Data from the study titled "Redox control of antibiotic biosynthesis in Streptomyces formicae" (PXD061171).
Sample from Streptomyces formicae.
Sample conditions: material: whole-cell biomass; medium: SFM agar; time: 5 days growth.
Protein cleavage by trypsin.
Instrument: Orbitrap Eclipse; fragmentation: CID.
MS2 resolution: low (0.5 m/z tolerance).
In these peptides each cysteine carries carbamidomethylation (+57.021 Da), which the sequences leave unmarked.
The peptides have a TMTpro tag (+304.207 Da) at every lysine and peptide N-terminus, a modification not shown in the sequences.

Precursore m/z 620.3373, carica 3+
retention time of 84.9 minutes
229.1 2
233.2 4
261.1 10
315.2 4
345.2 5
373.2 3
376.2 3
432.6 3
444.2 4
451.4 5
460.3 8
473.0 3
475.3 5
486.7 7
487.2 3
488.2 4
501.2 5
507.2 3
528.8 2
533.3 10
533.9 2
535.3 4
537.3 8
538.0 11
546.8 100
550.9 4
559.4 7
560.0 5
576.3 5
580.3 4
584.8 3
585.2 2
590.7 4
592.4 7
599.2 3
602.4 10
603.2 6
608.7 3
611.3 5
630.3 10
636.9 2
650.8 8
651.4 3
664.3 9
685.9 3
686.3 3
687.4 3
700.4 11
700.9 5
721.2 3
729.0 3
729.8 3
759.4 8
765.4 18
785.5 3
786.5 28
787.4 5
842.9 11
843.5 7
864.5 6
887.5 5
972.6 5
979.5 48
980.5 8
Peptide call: EVPGVWQEAVDGIR - 99%
Modified residues: only the fixed ones
Monoisotopic mass: 1857.9910 Da
Intensity explained: 31%
Bonds covered: 9 of 13
From protein: DNA-binding protein (KY5_0337, A0A291Q1I0)
Organism: Streptomyces formicae
Measured neutral mass: 1857.990 Da
Interpreted peaks: 345.2 y3; 460.3 y4; 533.3 b2; 537.3 y9++; 550.9 b7++; 559.4 y5; 602.4 a3; 630.3 y6 or b3; 650.8 b9++; 664.3 y12++; 687.4 b4; 700.4 b10++; 759.4 y7; 786.5 b5; 787.4 b5 isotope; 842.9 b13++; 887.5 y8; 972.6 b6